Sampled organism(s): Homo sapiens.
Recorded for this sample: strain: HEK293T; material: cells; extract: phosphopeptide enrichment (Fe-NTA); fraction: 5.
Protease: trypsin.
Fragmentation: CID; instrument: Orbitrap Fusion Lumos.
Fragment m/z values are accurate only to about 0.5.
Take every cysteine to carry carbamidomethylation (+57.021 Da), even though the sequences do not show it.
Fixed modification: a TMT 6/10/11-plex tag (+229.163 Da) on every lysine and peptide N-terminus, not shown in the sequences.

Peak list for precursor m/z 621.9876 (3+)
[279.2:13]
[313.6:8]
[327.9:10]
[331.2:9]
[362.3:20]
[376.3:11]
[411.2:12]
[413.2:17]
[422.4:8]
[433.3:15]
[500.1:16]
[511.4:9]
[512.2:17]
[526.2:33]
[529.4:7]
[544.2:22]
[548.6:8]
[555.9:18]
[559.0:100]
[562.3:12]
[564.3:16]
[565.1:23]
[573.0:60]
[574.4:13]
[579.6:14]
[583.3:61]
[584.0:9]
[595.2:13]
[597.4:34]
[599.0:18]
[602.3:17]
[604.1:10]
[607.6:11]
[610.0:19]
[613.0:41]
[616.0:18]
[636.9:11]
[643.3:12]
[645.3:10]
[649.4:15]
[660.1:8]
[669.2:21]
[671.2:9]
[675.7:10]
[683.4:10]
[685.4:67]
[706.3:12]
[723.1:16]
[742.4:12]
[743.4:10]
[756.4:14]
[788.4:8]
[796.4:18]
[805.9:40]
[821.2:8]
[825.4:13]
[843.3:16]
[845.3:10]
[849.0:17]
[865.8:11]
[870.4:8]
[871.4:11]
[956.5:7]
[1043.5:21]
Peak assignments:
mz,ion
331.2,y2
821.2,y6
529.4,b3
643.3,b5
756.4,b6
422.4,b7^2
956.5,b8
1043.5,b9
706.3,y5-H2O
313.6,y5-H3PO4^2
Peptide call: GEIGGLSLSPS[Phospho]PERR
Match probability: 0.98
Chemical formula: C73[13C]4H132N22[15N]O28P
Mass error: -2.4 ppm
From protein: Scavenger receptor class F member 2 (SCARF2, Q96GP6)
Position in protein: 643-657
Organism: Homo sapiens